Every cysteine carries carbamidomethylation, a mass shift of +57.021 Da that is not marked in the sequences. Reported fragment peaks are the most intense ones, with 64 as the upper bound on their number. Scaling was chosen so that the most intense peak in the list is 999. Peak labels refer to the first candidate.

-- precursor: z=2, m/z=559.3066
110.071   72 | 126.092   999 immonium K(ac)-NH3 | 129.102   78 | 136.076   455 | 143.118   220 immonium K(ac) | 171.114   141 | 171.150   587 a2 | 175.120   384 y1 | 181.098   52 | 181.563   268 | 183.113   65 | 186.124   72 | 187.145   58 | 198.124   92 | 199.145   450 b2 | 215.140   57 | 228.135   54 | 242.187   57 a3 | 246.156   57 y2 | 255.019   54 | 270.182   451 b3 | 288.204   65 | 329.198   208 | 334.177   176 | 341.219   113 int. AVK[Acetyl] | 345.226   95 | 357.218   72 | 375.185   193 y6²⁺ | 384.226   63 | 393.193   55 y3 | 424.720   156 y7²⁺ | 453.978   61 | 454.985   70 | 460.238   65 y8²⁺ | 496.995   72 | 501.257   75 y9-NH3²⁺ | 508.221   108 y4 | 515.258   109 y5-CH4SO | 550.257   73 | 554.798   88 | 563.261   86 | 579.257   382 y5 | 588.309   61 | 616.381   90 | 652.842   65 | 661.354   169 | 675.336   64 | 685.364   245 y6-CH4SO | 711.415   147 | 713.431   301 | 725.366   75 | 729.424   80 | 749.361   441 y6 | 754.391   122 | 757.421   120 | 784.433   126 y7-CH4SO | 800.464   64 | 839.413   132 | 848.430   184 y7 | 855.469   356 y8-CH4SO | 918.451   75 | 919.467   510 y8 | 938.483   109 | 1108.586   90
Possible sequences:
- VVAVK[Acetyl]ADM[Oxidation]AR: very strong, 99%
Elemental formula: C47H84N14O15S | Monoisotopic mass: 1116.5961 Da | Matched intensity: 59% | Bonds covered: 8 of 9 | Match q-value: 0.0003 | Source protein: Eukaryotic translation initiation factor 2 subunit gamma (GCD11, P32481) | Organism: Saccharomyces cerevisiae

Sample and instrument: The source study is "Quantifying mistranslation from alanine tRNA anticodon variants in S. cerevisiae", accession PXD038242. The sample was taken from Saccharomyces cerevisiae. Recorded for this sample: material: cells; medium: medium lacking leucine and uracil. The peptides result from digestion with trypsin. Instrument = Orbitrap Eclipse; fragmentation = HCD.